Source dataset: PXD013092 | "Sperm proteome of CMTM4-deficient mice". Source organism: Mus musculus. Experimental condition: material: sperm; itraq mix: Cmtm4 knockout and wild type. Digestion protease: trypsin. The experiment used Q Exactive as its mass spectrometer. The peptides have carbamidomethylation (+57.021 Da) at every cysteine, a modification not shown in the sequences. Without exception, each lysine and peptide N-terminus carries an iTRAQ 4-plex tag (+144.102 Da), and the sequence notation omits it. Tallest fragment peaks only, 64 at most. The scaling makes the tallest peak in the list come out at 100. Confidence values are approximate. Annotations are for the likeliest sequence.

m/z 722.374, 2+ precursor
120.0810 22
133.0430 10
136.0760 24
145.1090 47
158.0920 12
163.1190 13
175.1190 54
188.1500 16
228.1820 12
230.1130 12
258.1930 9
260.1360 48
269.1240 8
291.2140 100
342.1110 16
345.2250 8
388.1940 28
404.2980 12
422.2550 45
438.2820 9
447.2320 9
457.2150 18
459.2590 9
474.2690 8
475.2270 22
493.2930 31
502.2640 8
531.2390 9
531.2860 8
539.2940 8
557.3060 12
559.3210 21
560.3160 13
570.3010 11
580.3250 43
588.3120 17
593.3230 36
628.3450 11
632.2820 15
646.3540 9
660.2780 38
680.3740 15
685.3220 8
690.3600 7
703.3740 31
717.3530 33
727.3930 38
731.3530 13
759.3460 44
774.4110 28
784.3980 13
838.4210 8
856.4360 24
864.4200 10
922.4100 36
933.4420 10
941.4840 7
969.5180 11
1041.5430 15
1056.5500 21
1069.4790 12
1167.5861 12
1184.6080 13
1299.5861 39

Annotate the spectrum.
291.2140 [y1 +K] | 422.2550 [y2 +M] | 493.2930 [y3 +A] | 580.3250 [y4 +S] | 727.3930 [y5 +F] | 856.4360 [y6 +E] | 969.5180 [y7 +L] | 1056.5500 [y8 +S] | 1184.6080 [y9 +Q] | 260.1360 [b1 +N(+0.98)] | 388.1940 [b2 +Q] | 475.2270 [b3 +S] | 588.3120 [b4 +L] | 717.3530 [b5 +E] | 864.4200 [b6 +F] | 838.4210 [y6-H2O] | 1167.5861 [y9-NH3] | 457.2150 [b3-H2O] | 570.3010 [b4-H2O] | 933.4420 [b7-H2O] | 447.2320 [a3] | 560.3160 [a4] | 120.0810 [imm. F] | 145.1090 [cleaved tag]

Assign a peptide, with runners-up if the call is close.
N(+0.98)QSLEFSAMK (near certain, 99%)

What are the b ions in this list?
b1, b2, b3, b4, b5 and b6.